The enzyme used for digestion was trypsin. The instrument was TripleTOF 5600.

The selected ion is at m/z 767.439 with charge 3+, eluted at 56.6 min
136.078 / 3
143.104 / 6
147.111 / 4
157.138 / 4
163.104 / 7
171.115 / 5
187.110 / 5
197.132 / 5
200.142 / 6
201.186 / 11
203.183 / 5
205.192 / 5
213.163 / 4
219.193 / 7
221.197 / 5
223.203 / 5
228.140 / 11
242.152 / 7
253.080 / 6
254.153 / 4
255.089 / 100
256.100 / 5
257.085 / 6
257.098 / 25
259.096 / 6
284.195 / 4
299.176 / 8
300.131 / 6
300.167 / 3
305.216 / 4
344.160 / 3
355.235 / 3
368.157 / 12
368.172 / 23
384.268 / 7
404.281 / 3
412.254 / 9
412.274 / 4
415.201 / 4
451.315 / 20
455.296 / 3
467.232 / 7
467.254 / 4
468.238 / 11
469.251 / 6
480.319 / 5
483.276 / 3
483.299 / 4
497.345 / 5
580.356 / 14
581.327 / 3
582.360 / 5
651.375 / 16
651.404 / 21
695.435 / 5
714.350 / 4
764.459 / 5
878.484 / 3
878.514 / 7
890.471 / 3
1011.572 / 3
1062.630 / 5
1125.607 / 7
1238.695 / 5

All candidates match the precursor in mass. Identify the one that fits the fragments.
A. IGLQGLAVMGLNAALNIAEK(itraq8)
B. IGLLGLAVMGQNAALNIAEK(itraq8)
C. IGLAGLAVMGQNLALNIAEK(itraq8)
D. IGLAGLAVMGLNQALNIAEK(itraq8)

Answer: C (IGLAGLAVMGQNLALNIAEK(itraq8)). Compare the matched b and y ions: 10 for A, 8 for B, 13 for C and 11 for D.

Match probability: 99%
Explained peaks: {"y3": 651.404, "y1": 451.315, "y2": 580.356, "b5": 412.254, "y5": 878.514, "b12": 1125.607, "GQN internal": 300.131, "b2": 171.115, "b13": 1238.695, "b8": 695.435, "y7": 1062.630, "b3": 284.195, "b11": 1011.572, "b4": 355.235}